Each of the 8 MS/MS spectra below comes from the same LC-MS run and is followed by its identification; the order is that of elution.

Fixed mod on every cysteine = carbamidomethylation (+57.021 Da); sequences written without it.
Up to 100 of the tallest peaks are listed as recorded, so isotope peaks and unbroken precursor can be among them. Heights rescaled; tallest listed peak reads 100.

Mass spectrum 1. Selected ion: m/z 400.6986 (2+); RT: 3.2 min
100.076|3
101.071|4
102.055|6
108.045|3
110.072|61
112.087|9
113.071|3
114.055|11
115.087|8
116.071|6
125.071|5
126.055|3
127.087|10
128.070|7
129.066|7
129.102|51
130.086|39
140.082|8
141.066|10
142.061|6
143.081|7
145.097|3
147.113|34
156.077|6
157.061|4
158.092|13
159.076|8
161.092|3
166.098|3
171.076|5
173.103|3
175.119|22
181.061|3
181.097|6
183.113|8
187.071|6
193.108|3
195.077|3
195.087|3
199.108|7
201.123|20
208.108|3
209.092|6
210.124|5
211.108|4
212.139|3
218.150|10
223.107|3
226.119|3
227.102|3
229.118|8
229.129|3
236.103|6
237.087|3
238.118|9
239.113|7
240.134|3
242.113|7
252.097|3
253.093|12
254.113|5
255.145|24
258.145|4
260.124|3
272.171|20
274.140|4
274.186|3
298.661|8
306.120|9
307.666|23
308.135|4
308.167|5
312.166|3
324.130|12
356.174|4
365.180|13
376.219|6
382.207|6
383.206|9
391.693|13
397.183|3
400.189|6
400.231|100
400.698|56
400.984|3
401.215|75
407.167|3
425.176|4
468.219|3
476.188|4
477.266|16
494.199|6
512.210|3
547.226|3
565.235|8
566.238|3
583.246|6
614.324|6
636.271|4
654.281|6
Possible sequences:
1. ADHTSAAK, firm, 99%
Mods: none
Calculated mass: 799.3824 Da
Mass error: +0.3 ppm
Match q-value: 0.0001
Species: Brugia malayi
What each peak is: y1 at 147.113; y2 at 218.150; y4 at 376.219; y5 at 477.266; y6 at 614.324; y6^2 at 307.666; y7^2 at 365.180; b2 at 187.071; b3 at 324.130; b4 at 425.176; b5 at 512.210; b6 at 583.246; b7 at 654.281; y1-H2O at 129.102; y1-NH3 at 130.086; y2-NH3 at 201.123; y6-H2O^2 at 298.661; y7-H2O^2 at 356.174; b3-H2O at 306.120; b4-H2O at 407.167; b5-H2O at 494.199; b6-H2O at 565.235; b7-H2O at 636.271; a2 at 159.076; a4 at 397.183; parent-H2O^2 at 391.693; parent^2 at 400.698; internal-AA-CO at 115.087; internal-AA at 143.081; internal-HT at 239.113; internal-TSA-H2O at 242.113; internal-DH at 253.093; internal-TSA at 260.124; immonium H at 110.072; y6^2 M+1 at 308.167; b6-H2O M+1 at 566.238

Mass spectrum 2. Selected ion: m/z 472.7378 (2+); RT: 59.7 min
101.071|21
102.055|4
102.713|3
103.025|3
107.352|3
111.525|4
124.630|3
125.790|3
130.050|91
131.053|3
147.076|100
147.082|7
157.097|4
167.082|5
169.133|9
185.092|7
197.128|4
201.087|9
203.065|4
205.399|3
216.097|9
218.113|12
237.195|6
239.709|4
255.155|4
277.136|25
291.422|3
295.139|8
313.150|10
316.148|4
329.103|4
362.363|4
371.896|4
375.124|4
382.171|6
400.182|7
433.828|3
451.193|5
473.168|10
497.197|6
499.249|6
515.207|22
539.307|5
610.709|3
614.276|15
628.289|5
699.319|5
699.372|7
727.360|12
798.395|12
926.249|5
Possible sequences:
1. VPSQSDLAQ, firm, 99%
Mods: none
Calculated mass: 943.4611 Da
Mass error: -0.0 ppm
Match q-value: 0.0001
Species: Brugia malayi
What each peak is: y1 at 147.076; y2 at 218.113; b2 at 197.128; b5 at 499.249; b6 at 614.276; b7 at 727.360; b8 at 798.395; y1-NH3 at 130.050; y2-NH3 at 201.087; a2 at 169.133; internal-PS-CO at 157.097; internal-PS-H2O at 167.082; internal-PS at 185.092; internal-SD at 203.065; internal-SQ at 216.097; internal-PSQ-H2O at 295.139; internal-PSQ at 313.150; internal-SDL at 316.148; internal-PSQS at 400.182; internal-PSQSD at 515.207; internal-PSQSDL at 628.289; immonium Q at 101.071; y1-NH3 M+1 at 131.053

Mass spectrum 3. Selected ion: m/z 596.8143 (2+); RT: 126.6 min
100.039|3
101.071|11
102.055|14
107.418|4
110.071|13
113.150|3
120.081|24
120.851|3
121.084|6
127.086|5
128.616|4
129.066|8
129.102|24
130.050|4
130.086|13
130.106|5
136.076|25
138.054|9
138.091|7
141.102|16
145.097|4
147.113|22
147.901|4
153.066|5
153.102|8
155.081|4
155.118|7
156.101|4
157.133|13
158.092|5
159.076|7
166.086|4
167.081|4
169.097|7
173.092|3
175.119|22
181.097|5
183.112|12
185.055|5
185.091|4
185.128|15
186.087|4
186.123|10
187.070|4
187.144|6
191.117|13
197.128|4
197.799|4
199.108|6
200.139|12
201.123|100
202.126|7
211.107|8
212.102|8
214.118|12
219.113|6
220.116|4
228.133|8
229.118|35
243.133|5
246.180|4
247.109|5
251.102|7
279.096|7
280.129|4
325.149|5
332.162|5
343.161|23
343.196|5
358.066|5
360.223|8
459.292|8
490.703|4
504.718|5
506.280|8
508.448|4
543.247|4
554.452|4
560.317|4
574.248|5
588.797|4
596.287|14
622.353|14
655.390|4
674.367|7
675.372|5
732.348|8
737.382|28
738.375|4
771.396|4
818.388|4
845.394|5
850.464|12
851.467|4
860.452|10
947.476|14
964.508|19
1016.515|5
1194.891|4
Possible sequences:
1. DLNLDYVNVK, firm, 99%
Mods: none
Calculated mass: 1191.6136 Da
Mass error: +0.4 ppm
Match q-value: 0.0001
Species: Brugia malayi
What each peak is: y1 at 147.113; y2 at 246.180; y3 at 360.223; y4 at 459.292; y5 at 622.353; y6 at 737.382; y7 at 850.464; y8 at 964.508; b2 at 229.118; b3 at 343.161; y1-H2O at 129.102; y1-NH3 at 130.086; y3-NH3 at 343.196; y8-NH3 at 947.476; b2-H2O at 211.107; b3-H2O at 325.149; a2 at 201.123; immonium Y at 136.076; y1-H2O M+1 at 130.106; a2 M+1 at 202.126; y7 M+1 at 851.467

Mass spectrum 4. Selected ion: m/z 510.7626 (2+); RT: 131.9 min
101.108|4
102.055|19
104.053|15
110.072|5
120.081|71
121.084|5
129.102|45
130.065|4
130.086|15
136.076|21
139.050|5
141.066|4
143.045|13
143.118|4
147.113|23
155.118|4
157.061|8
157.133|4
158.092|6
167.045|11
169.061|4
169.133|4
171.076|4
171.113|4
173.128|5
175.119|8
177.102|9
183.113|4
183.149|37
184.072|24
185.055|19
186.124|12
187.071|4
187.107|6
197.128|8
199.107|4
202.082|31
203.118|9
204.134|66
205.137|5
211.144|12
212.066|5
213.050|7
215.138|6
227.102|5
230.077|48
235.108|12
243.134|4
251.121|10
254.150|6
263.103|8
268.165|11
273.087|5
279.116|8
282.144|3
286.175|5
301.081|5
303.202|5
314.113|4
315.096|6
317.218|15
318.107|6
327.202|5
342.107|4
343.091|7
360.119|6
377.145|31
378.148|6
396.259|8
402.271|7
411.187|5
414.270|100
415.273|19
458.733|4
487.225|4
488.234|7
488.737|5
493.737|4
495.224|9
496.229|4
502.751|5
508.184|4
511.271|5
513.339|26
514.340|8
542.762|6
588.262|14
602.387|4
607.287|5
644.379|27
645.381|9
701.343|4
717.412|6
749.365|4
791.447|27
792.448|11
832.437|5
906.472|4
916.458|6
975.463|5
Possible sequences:
1. NDFMVPIGK, firm, 99%
Mods: none
Calculated mass: 1019.5110 Da
Mass error: -0.3 ppm
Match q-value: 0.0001
What each peak is: y1 at 147.113; y2 at 204.134; y3 at 317.218; y4 at 414.270; y5 at 513.339; y6 at 644.379; y7 at 791.447; y8 at 906.472; b2 at 230.077; b3 at 377.145; b4 at 508.184; y1-H2O at 129.102; y1-NH3 at 130.086; y2-H2O at 186.124; y2-NH3 at 187.107; y4-H2O at 396.259; b2-H2O at 212.066; b2-NH3 at 213.050; b3-NH3 at 360.119; a2 at 202.082; internal-IG-CO at 143.118; internal-VP-CO at 169.133; internal-IG at 171.113; internal-PI-CO at 183.149; internal-VP at 197.128; internal-PI at 211.144; internal-DF-CO at 235.108; internal-FM-CO at 251.121; internal-DF at 263.103; internal-PIG at 268.165; internal-FM at 279.116; immonium K at 101.108; immonium M at 104.053; immonium F at 120.081; immonium F M+1 at 121.084; y2 M+1 at 205.137; b3 M+1 at 378.148; y4 M+1 at 415.273; y5 M+1 at 514.340; y6 M+1 at 645.381; y7 M+1 at 792.448

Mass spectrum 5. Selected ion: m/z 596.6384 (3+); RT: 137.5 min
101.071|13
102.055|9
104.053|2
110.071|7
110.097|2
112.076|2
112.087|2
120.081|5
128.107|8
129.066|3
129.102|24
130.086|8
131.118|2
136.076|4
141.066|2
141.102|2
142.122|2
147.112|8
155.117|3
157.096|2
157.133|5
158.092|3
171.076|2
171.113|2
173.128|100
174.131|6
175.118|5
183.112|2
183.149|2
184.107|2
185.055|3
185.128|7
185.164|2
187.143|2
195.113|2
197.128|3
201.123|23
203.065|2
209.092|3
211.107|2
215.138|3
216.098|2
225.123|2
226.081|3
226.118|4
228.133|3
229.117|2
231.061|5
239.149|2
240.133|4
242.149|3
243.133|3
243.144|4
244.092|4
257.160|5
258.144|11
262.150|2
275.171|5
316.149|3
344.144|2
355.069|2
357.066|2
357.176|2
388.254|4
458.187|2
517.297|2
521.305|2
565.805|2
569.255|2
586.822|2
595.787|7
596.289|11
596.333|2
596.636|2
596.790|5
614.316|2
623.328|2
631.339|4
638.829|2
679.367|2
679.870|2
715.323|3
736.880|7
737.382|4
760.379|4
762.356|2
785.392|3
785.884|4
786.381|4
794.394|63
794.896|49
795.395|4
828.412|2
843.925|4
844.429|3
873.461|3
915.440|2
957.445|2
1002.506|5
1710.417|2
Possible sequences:
1. TVDDLNKELENEIQK, firm, 99%
Mods: none
Calculated mass: 1786.8949 Da
Mass error: -0.8 ppm
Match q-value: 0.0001
Species: Brugia malayi
What each peak is: y1 at 147.112; y2 at 275.171; y3 at 388.254; y4 at 517.297; y5 at 631.339; y6 at 760.379; y7 at 873.461; y8 at 1002.506; y9^2 at 565.805; y11^2 at 679.367; y12^2 at 736.880; y13^2 at 794.394; y14^2 at 843.925; b2 at 201.123; b3 at 316.149; b8 at 915.440; y1-H2O at 129.102; y1-NH3 at 130.086; y2-H2O at 257.160; y2-NH3 at 258.144; y5-NH3 at 614.316; y13-H2O^2 at 785.392; y13-NH3^2 at 785.884; b2-H2O at 183.112; a2 at 173.128; parent^3 at 596.636; internal-DD-CO at 203.065; internal-EL-CO at 215.138; internal-EN-CO at 216.098; internal-EL-H2O at 225.123; internal-EN-H2O at 226.081; internal-LN at 228.133; internal-DL at 229.117; internal-DD at 231.061; internal-IQ at 242.149; internal-EL at 243.133; internal-NK at 243.144; internal-EN at 244.092; internal-DDL at 344.144; internal-LEN at 357.176; internal-DDLN at 458.187; immonium Q at 101.071; immonium E at 102.055; a2 M+1 at 174.131; y11^2 M+1 at 679.870; y12^2 M+1 at 737.382; y13-NH3^2 M+1 at 786.381; y13^2 M+1 at 794.896; y13^2 M+2 at 795.395; y14^2 M+1 at 844.429

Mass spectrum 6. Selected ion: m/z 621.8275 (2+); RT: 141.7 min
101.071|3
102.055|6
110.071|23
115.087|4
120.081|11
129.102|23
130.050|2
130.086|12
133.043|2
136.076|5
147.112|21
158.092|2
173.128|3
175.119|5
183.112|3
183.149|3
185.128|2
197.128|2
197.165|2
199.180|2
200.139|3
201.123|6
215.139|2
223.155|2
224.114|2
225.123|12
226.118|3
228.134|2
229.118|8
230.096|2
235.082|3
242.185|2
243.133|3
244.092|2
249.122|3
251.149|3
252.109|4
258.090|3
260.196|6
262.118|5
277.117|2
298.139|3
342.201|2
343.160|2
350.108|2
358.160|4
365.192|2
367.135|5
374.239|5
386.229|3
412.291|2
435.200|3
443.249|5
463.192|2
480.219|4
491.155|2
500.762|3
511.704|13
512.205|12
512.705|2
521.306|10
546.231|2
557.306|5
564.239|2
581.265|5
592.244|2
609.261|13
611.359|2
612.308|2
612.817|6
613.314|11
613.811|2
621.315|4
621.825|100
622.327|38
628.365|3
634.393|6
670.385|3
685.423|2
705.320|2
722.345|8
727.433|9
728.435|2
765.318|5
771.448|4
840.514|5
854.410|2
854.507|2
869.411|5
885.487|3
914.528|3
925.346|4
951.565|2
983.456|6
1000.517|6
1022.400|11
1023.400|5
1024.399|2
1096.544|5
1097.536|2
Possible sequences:
1. (ac)-SLDNHLFNLK, firm, 99%
Mods: acetylation on the N-terminus
Calculated mass: 1241.6404 Da
Mass error: +0.0 ppm
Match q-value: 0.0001
Species: Brugia malayi
What each peak is: y1 at 147.112; y2 at 260.196; y3 at 374.239; y4 at 521.306; y5 at 634.393; y6 at 771.448; y6^2 at 386.229; y7 at 885.487; y7^2 at 443.249; y8 at 1000.517; y8^2 at 500.762; y9^2 at 557.306; b1 at 130.050; b2 at 243.133; b3 at 358.160; b5 at 609.261; b6 at 722.345; b7 at 869.411; b8 at 983.456; b9 at 1096.544; y1-H2O at 129.102; y1-NH3 at 130.086; y2-H2O at 242.185; b2-H2O at 225.123; b6-NH3 at 705.320; a1 at 102.055; a2 at 215.139; a5 at 581.265; parent-H2O^2 at 612.817; parent-NH3^2 at 613.314; parent^2 at 621.825; internal-NL-CO at 200.139; internal-LD-CO at 201.123; internal-HL-CO at 223.155; internal-NH-CO at 224.114; internal-NL at 228.134; internal-LD at 229.118; internal-HL at 251.149; internal-NH at 252.109; internal-FN at 262.118; internal-LDN at 343.160; internal-NHL at 365.192; internal-DNH at 367.135; internal-LDNH at 480.219; immonium H at 110.071; immonium F at 120.081; parent-NH3^2 M+1 at 613.811; parent^2 M+1 at 622.327

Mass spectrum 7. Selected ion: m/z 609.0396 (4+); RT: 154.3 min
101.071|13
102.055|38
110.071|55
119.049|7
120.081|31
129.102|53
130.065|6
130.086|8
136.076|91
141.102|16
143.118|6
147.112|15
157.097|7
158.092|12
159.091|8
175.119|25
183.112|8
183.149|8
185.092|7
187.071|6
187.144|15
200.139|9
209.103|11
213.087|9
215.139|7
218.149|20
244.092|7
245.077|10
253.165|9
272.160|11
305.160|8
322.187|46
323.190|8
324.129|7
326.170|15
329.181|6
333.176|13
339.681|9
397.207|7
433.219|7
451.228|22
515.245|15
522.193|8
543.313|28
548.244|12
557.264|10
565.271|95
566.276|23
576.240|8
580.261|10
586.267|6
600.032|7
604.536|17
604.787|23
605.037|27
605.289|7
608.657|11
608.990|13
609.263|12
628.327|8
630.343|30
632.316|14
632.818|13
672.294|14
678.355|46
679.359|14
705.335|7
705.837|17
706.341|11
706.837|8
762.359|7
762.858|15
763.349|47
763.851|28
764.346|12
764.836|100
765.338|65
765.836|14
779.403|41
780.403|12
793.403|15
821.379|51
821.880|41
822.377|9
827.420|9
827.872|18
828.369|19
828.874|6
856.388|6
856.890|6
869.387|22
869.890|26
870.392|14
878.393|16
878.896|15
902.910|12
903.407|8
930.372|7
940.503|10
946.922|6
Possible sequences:
1. KAEGELQAIHADM(ox)DETLNEFR, firm, 99%
Mods: oxidation on M13
Calculated mass: 2432.1278 Da
Mass error: +0.6 ppm
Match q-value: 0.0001
What each peak is: y1 at 175.119; y2 at 322.187; y3 at 451.228; y4 at 565.271; y5 at 678.355; y5^2 at 339.681; y6 at 779.403; b2 at 200.139; b3 at 329.181; b5 at 515.245; b6 at 628.327; b8 at 827.420; b9 at 940.503; b12^2 at 632.316; b13^2 at 705.837; b14^2 at 763.349; b15^2 at 827.872; b16^2 at 878.393; y1-NH3 at 158.092; y2-NH3 at 305.160; y3-H2O at 433.219; y4-NH3 at 548.244; b2-NH3 at 183.112; b4-NH3^2 at 185.092; b16-H2O^2 at 869.387; parent-H2O^4 at 604.536; parent-NH3^4 at 604.787; internal-EG at 187.071; internal-TL-CO at 187.144; internal-HA at 209.103; internal-TL at 215.139; internal-NE at 244.092; internal-DE at 245.077; internal-HAD at 324.129; immonium Q at 101.071; immonium E at 102.055; immonium H at 110.071; immonium F at 120.081; y2 M+1 at 323.190; y4 M+1 at 566.276; parent-NH3^4 M+1 at 605.037; parent-NH3^4 M+2 at 605.289; b12^2 M+1 at 632.818; y5 M+1 at 679.359; b13^2 M+1 at 706.341; b13^2 M+2 at 706.837; b14^2 M+1 at 763.851; b14^2 M+2 at 764.346; y6 M+1 at 780.403; b15^2 M+1 at 828.369; b15^2 M+2 at 828.874; b16-H2O^2 M+1 at 869.890; b16-H2O^2 M+2 at 870.392; b16^2 M+1 at 878.896

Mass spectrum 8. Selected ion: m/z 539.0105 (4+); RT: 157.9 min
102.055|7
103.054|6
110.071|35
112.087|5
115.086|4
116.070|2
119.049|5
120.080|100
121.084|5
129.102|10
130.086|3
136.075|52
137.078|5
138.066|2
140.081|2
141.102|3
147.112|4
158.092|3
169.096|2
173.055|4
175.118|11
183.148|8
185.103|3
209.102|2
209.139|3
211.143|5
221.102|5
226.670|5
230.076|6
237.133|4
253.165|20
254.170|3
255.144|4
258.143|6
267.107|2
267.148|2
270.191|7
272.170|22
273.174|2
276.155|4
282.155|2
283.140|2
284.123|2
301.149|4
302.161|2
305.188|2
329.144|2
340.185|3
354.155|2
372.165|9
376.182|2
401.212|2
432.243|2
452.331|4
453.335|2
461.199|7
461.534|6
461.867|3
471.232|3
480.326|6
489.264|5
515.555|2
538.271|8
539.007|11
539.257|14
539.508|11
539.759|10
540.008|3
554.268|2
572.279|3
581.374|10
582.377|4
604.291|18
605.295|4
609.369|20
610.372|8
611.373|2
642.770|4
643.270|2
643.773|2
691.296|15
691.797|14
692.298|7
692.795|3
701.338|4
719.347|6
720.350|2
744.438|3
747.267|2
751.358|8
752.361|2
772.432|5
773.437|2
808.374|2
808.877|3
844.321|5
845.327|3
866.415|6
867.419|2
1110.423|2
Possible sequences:
1. IRPLEYPADRECDHEPR, firm, 99%
Mods: only the fixed ones
Calculated mass: 2152.0120 Da
Mass error: +0.4 ppm
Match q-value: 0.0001
Species: Brugia malayi
What each peak is: y1 at 175.118; y2 at 272.170; y3 at 401.212; y10^2 at 642.770; y11^2 at 691.296; y11^3 at 461.199; y12^3 at 515.555; b2 at 270.191; b4 at 480.326; b5 at 609.369; b5^2 at 305.188; b6 at 772.432; b13^2 at 808.374; y1-NH3 at 158.092; y2-NH3 at 255.144; b2-NH3 at 253.165; a4 at 452.331; a5 at 581.374; a6 at 744.438; parent^4 at 539.007; internal-PAD at 284.123; internal-PLE at 340.185; immonium E at 102.055; immonium H at 110.071; immonium R-NH3 at 112.087; immonium Y at 136.075; immonium Y M+1 at 137.078; b2-NH3 M+1 at 254.170; y2 M+1 at 273.174; a4 M+1 at 453.335; y11^3 M+1 at 461.534; y11^3 M+2 at 461.867; parent^4 M+1 at 539.257; parent^4 M+2 at 539.508; parent^4 M+3 at 539.759; a5 M+1 at 582.377; b5 M+1 at 610.372; b5 M+2 at 611.373; y10^2 M+1 at 643.270; y10^2 M+2 at 643.773; y11^2 M+1 at 691.797; y11^2 M+2 at 692.298; y11^2 M+3 at 692.795; b6 M+1 at 773.437; b13^2 M+1 at 808.877

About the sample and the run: Taxon: Brugia malayi. Recorded for this sample: material: whole worms; time: adult male; treatment: PNGase F deglycosylation in 18O water; extract: total tryptic peptides (no enrichment). Protease for the digest: trypsin. The measurements were made on Q Exactive.